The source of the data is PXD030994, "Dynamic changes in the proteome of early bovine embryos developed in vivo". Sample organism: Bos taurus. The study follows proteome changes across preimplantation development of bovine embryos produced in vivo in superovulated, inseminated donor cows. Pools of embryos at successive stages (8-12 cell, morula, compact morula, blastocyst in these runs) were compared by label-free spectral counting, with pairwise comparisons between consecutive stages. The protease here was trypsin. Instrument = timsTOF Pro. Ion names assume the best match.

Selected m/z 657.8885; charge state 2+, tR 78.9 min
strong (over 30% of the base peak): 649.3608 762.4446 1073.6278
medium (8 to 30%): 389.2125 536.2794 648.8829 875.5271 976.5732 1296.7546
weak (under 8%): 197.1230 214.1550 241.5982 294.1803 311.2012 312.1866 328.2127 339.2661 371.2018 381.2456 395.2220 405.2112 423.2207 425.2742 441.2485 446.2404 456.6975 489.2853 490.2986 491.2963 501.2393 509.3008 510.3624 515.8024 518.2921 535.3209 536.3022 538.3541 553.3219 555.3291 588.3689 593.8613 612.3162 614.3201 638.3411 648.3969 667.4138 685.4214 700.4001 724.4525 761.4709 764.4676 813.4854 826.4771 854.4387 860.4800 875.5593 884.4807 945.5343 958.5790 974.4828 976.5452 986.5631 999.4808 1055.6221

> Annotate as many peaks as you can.
389.2125 y4
536.2794 y5
649.3608 y6
762.4446 y7
875.5271 y8
976.5732 y9
1073.6278 y10
593.8613 y11(2+)
371.2018 y4-18
1055.6221 y10-18
423.2207 b4-17
535.3209 b5-18
536.3022 b5-17
648.3969 b6-18
214.1550 a2
311.2012 a3
648.8829 parent-18(2+)
294.1803 internal-LPT-18
312.1866 internal-LPT
425.2742 internal-LPTL
538.3541 internal-PTLIL
685.4214 internal-PTLILF

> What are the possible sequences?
{"QLPTLILFQGGK": "99%"}

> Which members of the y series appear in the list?
y4, y5, y6, y7, y8, y9, y10 and y11.